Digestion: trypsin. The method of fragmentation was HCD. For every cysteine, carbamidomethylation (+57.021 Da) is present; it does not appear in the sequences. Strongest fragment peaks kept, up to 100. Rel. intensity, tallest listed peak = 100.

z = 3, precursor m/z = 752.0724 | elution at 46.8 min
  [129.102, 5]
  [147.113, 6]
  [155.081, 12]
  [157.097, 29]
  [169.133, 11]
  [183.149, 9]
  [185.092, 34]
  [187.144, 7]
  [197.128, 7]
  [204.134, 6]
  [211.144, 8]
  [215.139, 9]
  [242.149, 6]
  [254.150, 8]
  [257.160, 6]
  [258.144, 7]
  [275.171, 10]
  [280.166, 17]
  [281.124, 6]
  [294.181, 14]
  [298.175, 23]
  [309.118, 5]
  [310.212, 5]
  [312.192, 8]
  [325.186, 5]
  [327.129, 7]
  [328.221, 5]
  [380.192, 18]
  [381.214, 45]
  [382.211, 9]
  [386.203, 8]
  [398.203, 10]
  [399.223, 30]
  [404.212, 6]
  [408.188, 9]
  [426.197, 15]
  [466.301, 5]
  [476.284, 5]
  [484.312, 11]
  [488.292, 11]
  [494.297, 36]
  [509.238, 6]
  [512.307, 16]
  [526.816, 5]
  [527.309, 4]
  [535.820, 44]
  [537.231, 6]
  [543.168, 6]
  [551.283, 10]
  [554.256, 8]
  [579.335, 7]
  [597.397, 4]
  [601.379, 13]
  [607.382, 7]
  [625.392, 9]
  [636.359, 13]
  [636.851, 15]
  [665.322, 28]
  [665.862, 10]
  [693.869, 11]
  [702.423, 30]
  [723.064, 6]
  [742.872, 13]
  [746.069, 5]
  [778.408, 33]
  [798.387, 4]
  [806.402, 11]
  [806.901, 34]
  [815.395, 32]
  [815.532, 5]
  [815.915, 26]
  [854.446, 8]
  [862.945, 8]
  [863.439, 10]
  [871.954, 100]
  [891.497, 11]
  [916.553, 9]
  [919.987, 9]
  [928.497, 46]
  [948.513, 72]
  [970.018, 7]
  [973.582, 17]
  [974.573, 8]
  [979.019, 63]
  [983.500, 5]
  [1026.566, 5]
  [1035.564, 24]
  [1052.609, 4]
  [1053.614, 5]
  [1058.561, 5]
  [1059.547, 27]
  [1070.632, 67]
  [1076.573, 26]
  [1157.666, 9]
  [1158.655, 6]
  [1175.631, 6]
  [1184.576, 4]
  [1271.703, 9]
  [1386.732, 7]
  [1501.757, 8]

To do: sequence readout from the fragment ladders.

The precursor has m/z 752.0724 and charge 3+, which gives a neutral mass of 2253.195 Da.

y ladder as read from the C-terminus, with water plus a proton (19.018) as the base:
y1 147.113: +128.095 = K
y2 204.134: +57.021 = G
y4 488.292: +284.158 = a gap that fits Q + R (order open)
y5 601.379: +113.087 = L/I
y6 702.423: +101.044 = T
y8 916.553: +214.130 = a gap that fits L/I + T (order open)
y9 973.582: +57.029 = G
y10 1070.632: +97.050 = P
y11 1157.666: +87.034 = S
y12 1271.703: +114.037 = N
y13 1386.732: +115.029 = D
y14 1501.757: +115.025 = D
End of the y ladder to MH+: 752.45 = residues not identified by this step

b series, reading in from the N-terminus, initial value a proton (1.007):
b2 185.092: +184.085 = a gap that fits P + S (order open)
b3 298.175: +113.083 = L/I
b4 399.223: +101.048 = T
b5 512.307: +113.084 = L/I
b6 625.392: +113.085 = L/I
b(n) 983.500: +358.108 = residues not identified by this step
b(n) 1184.576: +201.076 = a gap that fits N + S (order open)

From b 625.392, y 1501.757 and the neutral mass: 128.06 = Q

Result: [184.085 Da]LTLLQDDNSPG[214.130 Da]TL[284.158 Da]GK, incomplete where a mass is shown. Any L could be I.

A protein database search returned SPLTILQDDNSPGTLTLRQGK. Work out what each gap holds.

The gap of 184.085 is SP, calculated 184.085.
The gap of 214.130 is TL, calculated 214.132.
The gap of 284.158 is RQ, calculated 284.160.
The whole peptide comes to 2253.196 Da, against 2253.195 measured.

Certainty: 99%
What each peak is:
- 129.10: y(1)-H2O
- 147.11: y(1)
- 155.08: internal PG
- 157.10: a(2)
- 183.15: internal PL-CO
- 185.09: b(2)
- 187.14: internal LT-CO
- 197.13: internal LT-H2O
- 204.13: y(2)
- 211.14: internal PL
- 215.14: internal LT
- 242.15: internal LQ
- 280.17: b(3)-H2O
- 294.18: internal PLT-H2O
- 298.18: b(3)
- 310.21: internal LTI-H2O
- 312.19: internal PLT
- 328.22: internal LTI
- 381.21: b(4)-H2O
- 399.22: b(4)
- 484.31: a(5)
- 488.29: y(4)
- 494.30: b(5)-H2O
- 512.31: b(5)
- 526.82: y(10)-H2O(2+)
- 527.31: y(10)-NH3(2+)
- 535.82: y(10)(2+)
- 579.34: y(11)(2+)
- 597.40: a(6)
- 601.38: y(5)
- 607.38: b(6)-H2O
- 625.39: b(6)
- 636.36: y(12)(2+)
- 693.87: y(13)(2+)
- 702.42: y(6)
- 723.06: y(20)(3+)
- 742.87: y(14)-NH3(2+)
- 746.07: prec-H2O(3+)
- 806.40: y(15)-H2O(2+)
- 806.90: y(15)-NH3(2+)
- 862.95: y(16)-H2O(2+)
- 863.44: y(16)-NH3(2+)
- 871.95: y(16)(2+)
- 916.55: y(8)
- 919.99: y(17)-NH3(2+)
- 928.50: y(17)(2+)
- 970.02: y(18)-H2O(2+)
- 973.58: y(9)
- 979.02: y(18)(2+)
- 983.50: b(9)
- 1026.57: y(19)-H2O(2+)
- 1035.56: y(19)(2+)
- 1052.61: y(10)-H2O
- 1053.61: y(10)-NH3
- 1070.63: y(10)
- 1157.67: y(11)
- 1184.58: b(11)
- 1271.70: y(12)
- 1386.73: y(13)
- 1501.76: y(14)